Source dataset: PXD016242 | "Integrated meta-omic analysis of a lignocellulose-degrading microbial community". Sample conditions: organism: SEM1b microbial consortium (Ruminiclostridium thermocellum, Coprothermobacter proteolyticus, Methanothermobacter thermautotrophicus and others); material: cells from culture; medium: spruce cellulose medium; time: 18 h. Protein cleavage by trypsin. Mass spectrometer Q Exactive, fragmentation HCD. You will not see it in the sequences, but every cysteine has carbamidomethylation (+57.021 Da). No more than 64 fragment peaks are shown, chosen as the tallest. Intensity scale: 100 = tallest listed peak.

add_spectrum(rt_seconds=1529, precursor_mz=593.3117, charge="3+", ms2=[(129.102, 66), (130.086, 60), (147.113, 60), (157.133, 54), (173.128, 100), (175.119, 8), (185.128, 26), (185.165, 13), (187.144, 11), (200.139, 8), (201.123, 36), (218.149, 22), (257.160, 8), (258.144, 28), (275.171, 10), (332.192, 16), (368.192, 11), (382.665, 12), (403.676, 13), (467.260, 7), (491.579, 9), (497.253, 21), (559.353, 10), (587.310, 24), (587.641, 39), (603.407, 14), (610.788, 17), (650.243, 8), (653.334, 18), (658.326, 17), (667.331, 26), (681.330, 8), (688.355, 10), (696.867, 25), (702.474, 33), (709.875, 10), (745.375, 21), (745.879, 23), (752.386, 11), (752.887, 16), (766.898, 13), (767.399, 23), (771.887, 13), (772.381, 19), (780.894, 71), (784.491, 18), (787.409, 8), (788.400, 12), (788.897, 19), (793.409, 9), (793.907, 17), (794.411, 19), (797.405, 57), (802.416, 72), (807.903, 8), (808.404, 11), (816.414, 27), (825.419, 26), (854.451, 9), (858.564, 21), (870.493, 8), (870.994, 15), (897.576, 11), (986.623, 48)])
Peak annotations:
129.102,y1-H2O
130.086,y1-NH3
147.113,y1
157.133,a2
185.128,b2
200.139,y2-H2O
201.123,y2-NH3
218.149,y2
257.160,y3-H2O
258.144,y3-NH3
275.171,y3
332.192,y4
368.192,b4-H2O
403.676,b7++
587.310,precursor-H2O+++
587.641,precursor-NH3+++
610.788,b11++
650.243,b6
658.326,b12-H2O++
667.331,b12++
688.355,y13-NH3++
696.867,y13++
745.375,y14-NH3++
745.879,y14-NH3++ M+1
752.386,b14++
752.887,b14++ M+1
771.887,b15-H2O++
772.381,b15-NH3++
780.894,b15++
788.400,y15-H2O++
788.897,y15-NH3++
797.405,y15++
807.903,b16-NH3++
808.404,b16-NH3++ M+1
816.414,b16++
Peptide candidates:
- ALSNPERPFVAILGGAK plus a calcium ion in place of two protons (+37.947 Da), site not determined, probability 0.90
Neutral mass: 1776.913 Da